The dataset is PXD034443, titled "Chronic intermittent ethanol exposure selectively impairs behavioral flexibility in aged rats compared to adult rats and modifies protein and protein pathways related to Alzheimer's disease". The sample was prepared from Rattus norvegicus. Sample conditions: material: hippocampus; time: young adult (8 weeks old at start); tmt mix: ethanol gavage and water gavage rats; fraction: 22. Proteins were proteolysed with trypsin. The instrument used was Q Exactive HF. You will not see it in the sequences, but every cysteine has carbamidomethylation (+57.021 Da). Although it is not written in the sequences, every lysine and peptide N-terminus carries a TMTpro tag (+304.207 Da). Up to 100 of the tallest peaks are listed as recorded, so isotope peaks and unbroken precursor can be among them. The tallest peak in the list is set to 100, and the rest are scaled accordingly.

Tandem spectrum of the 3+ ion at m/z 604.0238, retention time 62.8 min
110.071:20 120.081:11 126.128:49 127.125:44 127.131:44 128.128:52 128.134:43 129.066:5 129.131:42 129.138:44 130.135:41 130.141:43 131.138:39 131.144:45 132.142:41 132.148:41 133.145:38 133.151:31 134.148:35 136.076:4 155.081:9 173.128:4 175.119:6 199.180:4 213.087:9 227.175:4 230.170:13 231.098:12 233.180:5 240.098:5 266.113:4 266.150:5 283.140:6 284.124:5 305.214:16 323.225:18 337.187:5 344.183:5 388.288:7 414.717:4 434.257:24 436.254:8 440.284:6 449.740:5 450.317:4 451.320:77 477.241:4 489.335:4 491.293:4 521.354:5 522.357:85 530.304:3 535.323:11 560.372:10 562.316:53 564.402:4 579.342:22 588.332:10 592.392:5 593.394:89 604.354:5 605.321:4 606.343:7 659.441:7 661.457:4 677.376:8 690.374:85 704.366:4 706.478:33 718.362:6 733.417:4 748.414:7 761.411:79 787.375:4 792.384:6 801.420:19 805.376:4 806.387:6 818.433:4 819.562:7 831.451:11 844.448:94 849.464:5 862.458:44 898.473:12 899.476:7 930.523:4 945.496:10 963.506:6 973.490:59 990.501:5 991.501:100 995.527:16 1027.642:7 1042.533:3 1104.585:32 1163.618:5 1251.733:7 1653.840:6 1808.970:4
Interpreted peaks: 451.320 y1 +K, 522.357 y2 +A, 593.394 y3 +A, 706.478 y4 +L, 819.562 y5 +L, 434.257 b1 +E, 562.316 b2 +Q, 690.374 b3 +Q, 761.411 b4 +A, 862.458 b5 +T, 991.501 b6 +E, 1104.585 b7 +L, 844.448 b5-H2O, 973.490 b6-H2O, 733.417 a4, 963.506 a6, 199.180 internal LL-CO, 213.087 internal TE-H2O, 227.175 internal LL, 231.098 internal TE, 344.183 internal TEL, 305.214 cleaved tag, 126.128 reporter ion, 127.125 reporter ion, 127.131 reporter ion, 128.128 reporter ion, 128.134 reporter ion, 129.131 reporter ion, 129.138 reporter ion, 130.135 reporter ion, 130.141 reporter ion, 131.138 reporter ion, 131.144 reporter ion, 132.142 reporter ion, 132.148 reporter ion, 133.145 reporter ion, 133.151 reporter ion, 134.148 reporter ion
Possible identities: {"EQQATELLAAK": "99%"}
PTMs: only the fixed ones | Formula: C67[13C]14H138N16[15N]4O25 | Theoretical neutral mass: 1809.0493 Da | Precursor error: +0.1 ppm | Share of listed intensity explained: 78% | Bonds covered: 10 of 10 | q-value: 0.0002 | Source protein: Kinesin-like protein KIF3C (Kif3c, O55165) | Order not shown by the fragments: none